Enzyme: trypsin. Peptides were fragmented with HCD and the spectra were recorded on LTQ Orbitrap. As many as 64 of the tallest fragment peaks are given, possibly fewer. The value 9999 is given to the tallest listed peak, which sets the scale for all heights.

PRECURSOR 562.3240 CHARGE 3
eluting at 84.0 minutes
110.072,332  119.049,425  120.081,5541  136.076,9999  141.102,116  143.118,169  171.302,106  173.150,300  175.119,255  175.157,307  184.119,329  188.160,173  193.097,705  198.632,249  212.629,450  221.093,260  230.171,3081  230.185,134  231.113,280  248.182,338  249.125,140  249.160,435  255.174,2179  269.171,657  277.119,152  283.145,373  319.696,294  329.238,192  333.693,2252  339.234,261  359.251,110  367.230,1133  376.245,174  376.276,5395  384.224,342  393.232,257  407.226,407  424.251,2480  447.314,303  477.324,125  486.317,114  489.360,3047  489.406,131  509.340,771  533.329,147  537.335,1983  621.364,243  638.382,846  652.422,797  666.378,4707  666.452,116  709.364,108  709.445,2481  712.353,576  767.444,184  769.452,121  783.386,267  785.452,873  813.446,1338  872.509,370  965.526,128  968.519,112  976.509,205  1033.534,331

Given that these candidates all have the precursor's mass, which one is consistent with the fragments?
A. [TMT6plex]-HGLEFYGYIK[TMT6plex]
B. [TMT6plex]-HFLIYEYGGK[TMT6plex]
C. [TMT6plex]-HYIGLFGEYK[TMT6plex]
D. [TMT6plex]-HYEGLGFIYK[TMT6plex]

Option A. b and y ions that find a matching peak: 17 for A, 3 for B, 3 for C and 5 for D.

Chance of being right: 90%
Marked peaks: 376.276 y1; 489.360 y2; 652.422 y3; 709.445 y4; 872.509 y5; 367.230 b1; 184.119 b1++; 424.251 b2; 212.629 b2++; 537.335 b3; 269.171 b3++; 666.378 b4; 333.693 b4++; 813.446 b5; 407.226 b5++; 976.509 b6; 1033.534 b7; 359.251 y1-NH3; 339.234 a1; 509.340 a3; 638.382 a4; 785.452 a5; 193.097 internal YG-CO; 221.093 internal YG; 249.125 internal EF-CO; 277.119 internal EF; 110.072 H immonium; 120.081 F immonium; 136.076 Y immonium; 230.171 whole tag